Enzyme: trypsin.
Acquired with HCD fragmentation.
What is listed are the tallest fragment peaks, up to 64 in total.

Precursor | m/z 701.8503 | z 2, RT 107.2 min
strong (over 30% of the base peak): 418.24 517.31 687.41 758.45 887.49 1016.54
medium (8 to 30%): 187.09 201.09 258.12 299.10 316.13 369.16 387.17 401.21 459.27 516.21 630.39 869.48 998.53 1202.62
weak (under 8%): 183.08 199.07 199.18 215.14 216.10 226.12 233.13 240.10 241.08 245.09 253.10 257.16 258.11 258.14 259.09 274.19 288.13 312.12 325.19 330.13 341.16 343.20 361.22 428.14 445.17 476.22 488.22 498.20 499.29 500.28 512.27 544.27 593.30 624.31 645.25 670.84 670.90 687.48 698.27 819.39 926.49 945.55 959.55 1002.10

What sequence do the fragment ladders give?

Converting the precursor at m/z 701.8503 (2+) to neutral mass gives 1401.686 Da.

y-ion series, C-terminus onward, starting at 19.018 (water plus a proton):
y2 274.19: +255.17 = a gap, perhaps R + V
y3 361.22: +87.03 = S
y4 418.24: +57.02 = G
y5 517.31: +99.07 = V
y6 630.39: +113.08 = L/I
y7 687.41: +57.02 = G
y8 758.45: +71.04 = A
y9 887.49: +129.04 = E
y10 1016.54: +129.05 = E
y11 1202.62: +186.08 = W
From the final y ion to the whole peptide (MH+): 200.07 = a gap, perhaps A + E, or C + P

b series, read from the N-terminus, starting from a proton (1.007):
b2 201.09: +200.08 = a gap, perhaps A + E
b3 387.17: +186.08 = W
b4 516.21: +129.04 = E
b5 645.25: +129.04 = E

Result: {200.08}WEEAGLVGS{255.17}, incomplete where a mass is shown. L is written for L/I.

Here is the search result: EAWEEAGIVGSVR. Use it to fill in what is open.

200.08: EA, 200.080 by calculation
255.17: VR, 255.170 by calculation
The peptide's calculated mass is 1401.689 Da.

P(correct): 99%
Marked peaks:
y9+: 887.49
y8+: 758.45
y10+: 1016.54
y7+: 687.41
y5+: 517.31
y4+: 418.24
b3-H2O+: 369.16
y4-NH3+: 401.21
int(WE): 316.13
y6+: 630.39
y11+: 1202.62
y10-H2O+: 998.53
b4+: 516.21
int(AW): 258.12
y9-H2O+: 869.48
b2+: 201.09
b3+: 387.17
int(WEE): 445.17
int(EE): 259.09
int(WE-CO): 288.13
int(EEA): 330.13
b4-H2O+: 498.20
b2-H2O+: 183.08
int(EE-H2O): 241.08
y5-NH3+: 500.28
y3+: 361.22
y2+: 274.19
int(EAG): 258.11
int(VGSV): 343.20
int(EEA-H2O): 312.12
y5-H2O+: 499.29
y11-NH3++: 593.30
b5+: 645.25
b6-H2O+: 698.27
y2-NH3+: 257.16
int(EAG-H2O): 240.10